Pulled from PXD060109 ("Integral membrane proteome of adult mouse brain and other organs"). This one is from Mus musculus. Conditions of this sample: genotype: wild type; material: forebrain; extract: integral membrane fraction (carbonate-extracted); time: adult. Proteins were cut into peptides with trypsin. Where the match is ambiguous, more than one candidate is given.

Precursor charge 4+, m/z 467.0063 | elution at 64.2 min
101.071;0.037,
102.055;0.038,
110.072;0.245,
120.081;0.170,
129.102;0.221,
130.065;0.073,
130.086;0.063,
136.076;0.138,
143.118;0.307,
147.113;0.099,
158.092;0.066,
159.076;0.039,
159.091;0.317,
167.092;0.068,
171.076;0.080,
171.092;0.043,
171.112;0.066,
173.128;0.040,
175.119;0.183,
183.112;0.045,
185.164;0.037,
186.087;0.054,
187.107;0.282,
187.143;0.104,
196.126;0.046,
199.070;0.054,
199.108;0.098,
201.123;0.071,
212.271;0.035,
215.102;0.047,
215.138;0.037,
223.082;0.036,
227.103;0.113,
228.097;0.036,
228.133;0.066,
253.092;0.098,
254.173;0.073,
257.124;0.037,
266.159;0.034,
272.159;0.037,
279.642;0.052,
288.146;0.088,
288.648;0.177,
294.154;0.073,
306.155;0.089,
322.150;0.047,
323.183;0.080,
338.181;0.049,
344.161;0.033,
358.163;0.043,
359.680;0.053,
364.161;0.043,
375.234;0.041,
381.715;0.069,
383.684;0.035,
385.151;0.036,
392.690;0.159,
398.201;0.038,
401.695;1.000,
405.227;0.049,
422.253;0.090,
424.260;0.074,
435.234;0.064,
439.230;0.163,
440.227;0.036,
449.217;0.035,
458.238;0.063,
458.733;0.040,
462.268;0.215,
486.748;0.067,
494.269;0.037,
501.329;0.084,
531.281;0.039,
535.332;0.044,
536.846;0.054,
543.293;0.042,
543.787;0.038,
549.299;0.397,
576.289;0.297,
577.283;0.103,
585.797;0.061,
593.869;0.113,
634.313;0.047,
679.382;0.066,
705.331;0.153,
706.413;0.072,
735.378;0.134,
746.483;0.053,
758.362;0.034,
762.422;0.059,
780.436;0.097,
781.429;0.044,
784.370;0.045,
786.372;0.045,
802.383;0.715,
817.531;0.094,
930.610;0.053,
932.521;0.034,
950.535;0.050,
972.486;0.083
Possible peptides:
- KH[Carbamidomethyl]VLSGTLGIPEHTYR (prob. 0.65)
- [Carbamidomethyl]-KHVLSGTLGIPEHTYR (prob. 0.05)
- another sequence or form (prob. 0.30)
The doubt is over which residue is modified.
Observed mass: 1863.996 Da
Marked peaks, taking the likeliest candidate: E immonium (102.055) | H immonium (110.072) | Y immonium (136.076) | internal LG-CO (143.118) | y1-NH3 (158.092) | internal GT (159.076) | internal LG (171.112) | internal LS-CO (173.128) | y1 (175.119) | internal LS-H2O (183.112) | internal TL-CO (187.143) | internal PE-CO (199.108) | internal LS (201.123) | internal TL (215.138) | internal PE (227.103) | internal H[Carbamidomethyl]V-CO (266.159) | internal GTL (272.159) | y4-H2O 2+ (279.642) | y4 2+ (288.648) | internal H[Carbamidomethyl]V (294.154) | b2-NH3 (306.155) | b2 (323.183) | y2 (338.181) | y5-H2O 2+ (344.161) | internal PEH (364.161) | b7-H2O 2+ (381.715) | y6-H2O 2+ (392.690) | y6 2+ (401.695) | b3-NH3 (405.227) | b3 (422.253) | y3 (439.230) | y7 2+ (458.238) | y8 2+ (486.748) | internal H[Carbamidomethyl]VLS (494.269) | b4 (535.332) | y9 2+ (543.293) | y4 (576.289) | b6 (679.382) | y5 (705.331) | b7-H2O (762.422) | b7 (780.436) | y6-H2O (784.370) | y6 (802.383) | b9-H2O (932.521) | b9 (950.535) | y8 (972.486)